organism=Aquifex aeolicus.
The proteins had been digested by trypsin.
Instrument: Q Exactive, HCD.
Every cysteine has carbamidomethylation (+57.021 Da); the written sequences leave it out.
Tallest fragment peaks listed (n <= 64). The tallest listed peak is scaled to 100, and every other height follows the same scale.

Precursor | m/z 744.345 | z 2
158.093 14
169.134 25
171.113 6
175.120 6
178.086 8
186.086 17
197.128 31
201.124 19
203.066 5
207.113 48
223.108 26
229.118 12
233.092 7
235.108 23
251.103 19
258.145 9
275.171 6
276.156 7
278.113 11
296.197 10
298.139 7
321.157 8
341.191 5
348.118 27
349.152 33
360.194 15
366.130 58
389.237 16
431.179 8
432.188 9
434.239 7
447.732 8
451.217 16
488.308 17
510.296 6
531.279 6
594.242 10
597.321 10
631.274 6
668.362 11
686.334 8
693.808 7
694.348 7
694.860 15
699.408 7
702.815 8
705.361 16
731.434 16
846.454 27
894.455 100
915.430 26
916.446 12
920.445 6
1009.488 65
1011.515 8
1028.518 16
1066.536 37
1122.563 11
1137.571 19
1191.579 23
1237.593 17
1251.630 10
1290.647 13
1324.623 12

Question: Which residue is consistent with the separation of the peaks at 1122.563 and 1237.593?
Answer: They sit 115.030 apart, and that matches aspartate (D) (residue mass 115.027).

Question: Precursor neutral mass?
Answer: 1486.675 Da, where the mass equals 2 times (m/z − 1.00728).

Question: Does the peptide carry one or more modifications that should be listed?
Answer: No, none to report.

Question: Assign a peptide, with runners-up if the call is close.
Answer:
1. YSDIDPEASTYVK, 90%

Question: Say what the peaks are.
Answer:
223.108,a2
233.092,b2-H2O
251.103,b2
298.139,int PEA
348.118,b3-H2O
366.130,b3
431.179,int SDID
447.732,y8^2
451.217,int STYV
510.296,y4
594.242,b5
597.321,y5
668.362,y6
894.455,y8
1009.488,y9
1122.563,y10
1237.593,y11
1324.623,y12

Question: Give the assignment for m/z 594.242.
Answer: It is b5 at m/z 594.242: the first 5 residues (YSDID), charge 1+.

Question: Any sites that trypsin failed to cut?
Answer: None.

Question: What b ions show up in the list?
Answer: b2, b3 and b5.